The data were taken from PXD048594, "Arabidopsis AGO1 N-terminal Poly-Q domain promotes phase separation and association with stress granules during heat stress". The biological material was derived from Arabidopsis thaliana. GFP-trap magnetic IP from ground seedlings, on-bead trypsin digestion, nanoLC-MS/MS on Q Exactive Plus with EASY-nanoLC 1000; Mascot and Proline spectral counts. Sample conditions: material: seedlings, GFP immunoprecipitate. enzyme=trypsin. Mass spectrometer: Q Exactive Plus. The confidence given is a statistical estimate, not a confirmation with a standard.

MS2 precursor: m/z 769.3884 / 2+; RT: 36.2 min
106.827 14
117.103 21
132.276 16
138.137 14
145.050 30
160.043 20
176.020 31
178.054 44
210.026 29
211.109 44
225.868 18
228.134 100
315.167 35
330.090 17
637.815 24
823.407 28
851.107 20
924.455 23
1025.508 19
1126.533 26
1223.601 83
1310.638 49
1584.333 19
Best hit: VQSPTTTTTNATTSK (confidence 90%)
Chemical formula: C62H108N18O27
Cleavages seen: 5 of 14
Neutral mass: 1536.762 Da
Stretches of unproven order: V1-Q2, P4-T5, T8-K15
Interpreted peaks: b2 at 228.134; y12 at 1223.601; y13 at 1310.638; b2-17 at 211.109; b3 at 315.167; y8 at 823.407; y9 at 924.455; y10 at 1025.508